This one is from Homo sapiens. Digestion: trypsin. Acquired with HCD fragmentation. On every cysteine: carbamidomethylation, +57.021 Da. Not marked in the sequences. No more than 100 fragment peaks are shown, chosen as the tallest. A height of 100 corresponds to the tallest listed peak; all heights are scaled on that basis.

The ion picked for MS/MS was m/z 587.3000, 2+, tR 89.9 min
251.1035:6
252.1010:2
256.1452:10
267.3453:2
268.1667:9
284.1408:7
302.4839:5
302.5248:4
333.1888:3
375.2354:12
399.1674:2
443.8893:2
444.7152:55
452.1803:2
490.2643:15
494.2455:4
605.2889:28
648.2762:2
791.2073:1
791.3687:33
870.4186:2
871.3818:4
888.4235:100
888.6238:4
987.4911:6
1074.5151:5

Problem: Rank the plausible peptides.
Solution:
1. VSVPWDDSLR	very strong

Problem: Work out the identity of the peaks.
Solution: PW-CO internal at 256.1452, b3-H2O at 268.1667, PW internal at 284.1408, y3 at 375.2354, PWD internal at 399.1674, y7²⁺ at 444.7152, y4 at 490.2643, y8²⁺ at 494.2455, y5 at 605.2889, y6 at 791.3687, y7-H2O at 870.4186, y7 at 888.4235, y8 at 987.4911, y9 at 1074.5151

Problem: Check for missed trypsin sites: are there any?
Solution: Zero.